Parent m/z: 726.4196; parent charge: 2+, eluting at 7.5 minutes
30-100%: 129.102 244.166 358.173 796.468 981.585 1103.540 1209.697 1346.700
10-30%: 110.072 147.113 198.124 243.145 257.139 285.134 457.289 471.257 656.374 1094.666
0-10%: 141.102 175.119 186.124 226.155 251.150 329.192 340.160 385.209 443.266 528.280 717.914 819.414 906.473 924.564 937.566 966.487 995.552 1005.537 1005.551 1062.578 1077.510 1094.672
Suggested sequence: [Carbamidomethyl]-GKDIGKPIEKGPR
Confidence: 60%
Alternatives: GK[Carbamidomethyl]DIGKPIEKGPR (15%)
Assignments, taking the likeliest candidate: y(1) at 175.119, int(GK) at 186.124, int(KP) at 226.155, b(2) at 243.145, y(3) at 329.192, b(3)-H2O at 340.160, b(3) at 358.173, y(4) at 457.289, b(4) at 471.257, b(5) at 528.280, b(6) at 656.374, prec-NH3 2+ at 717.914, y(7) at 796.468, y(8) at 924.564, y(9) at 981.585, b(9) at 995.552, y(10) at 1094.666, y(11) at 1209.697

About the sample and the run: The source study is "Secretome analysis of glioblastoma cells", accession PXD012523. Species sampled: Homo sapiens. Sample details: strain: LN308 glioblastoma cell line; material: conditioned medium (secretome); medium: serum-free DMEM; extract: ethanol-precipitated proteins, tryptic digest. Proteolytic enzyme: trypsin. Source instrument: Q Exactive.